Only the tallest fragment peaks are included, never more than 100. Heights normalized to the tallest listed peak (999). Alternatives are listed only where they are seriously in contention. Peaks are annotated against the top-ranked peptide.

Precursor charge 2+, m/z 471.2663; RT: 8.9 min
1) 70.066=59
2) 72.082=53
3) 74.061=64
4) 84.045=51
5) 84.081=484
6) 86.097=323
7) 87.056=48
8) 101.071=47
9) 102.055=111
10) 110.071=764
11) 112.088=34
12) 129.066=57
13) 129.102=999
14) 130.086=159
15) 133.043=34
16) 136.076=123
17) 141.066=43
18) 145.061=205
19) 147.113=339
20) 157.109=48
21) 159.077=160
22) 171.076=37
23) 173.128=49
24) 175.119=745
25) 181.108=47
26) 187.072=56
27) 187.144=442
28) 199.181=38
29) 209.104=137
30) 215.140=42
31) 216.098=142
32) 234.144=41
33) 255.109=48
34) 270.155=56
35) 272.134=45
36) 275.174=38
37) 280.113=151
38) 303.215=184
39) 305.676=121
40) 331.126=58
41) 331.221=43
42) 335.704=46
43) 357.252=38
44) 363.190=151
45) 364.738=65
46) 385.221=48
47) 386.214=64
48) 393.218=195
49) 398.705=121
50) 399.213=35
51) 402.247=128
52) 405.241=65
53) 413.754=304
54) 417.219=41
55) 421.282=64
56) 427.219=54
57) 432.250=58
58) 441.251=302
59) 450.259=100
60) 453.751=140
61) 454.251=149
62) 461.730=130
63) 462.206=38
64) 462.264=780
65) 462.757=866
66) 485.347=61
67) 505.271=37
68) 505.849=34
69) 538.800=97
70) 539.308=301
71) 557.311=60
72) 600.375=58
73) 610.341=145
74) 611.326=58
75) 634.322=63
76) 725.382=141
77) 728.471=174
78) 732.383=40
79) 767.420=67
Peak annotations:
y1	175.12
y2	331.22
y4	557.31
y5++	335.70
y6++	413.75
b2	272.13
b3	385.22
b5	611.33
b6	767.42
y1-H2O	157.11
y4-H2O	539.31
y4-H2O++	270.16
y6-NH3++	405.24
b2-NH3	255.11
prec-H2O++	462.26
prec-NH3++	462.76
immonium P	70.07
immonium E-H2O	84.05
immonium L/I	86.10
immonium E	102.06
immonium R-NH3	112.09
Putative peptide: DRLPERR, probability 0.95
Molecular formula: C38H68N16O12; Mass error: -2.3 ppm; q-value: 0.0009

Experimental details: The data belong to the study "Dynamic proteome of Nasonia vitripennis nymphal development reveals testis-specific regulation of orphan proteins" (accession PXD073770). Organism of origin: Nasonia vitripennis. The proteins were cleaved with trypsin. The measurements were made on Q Exactive HF.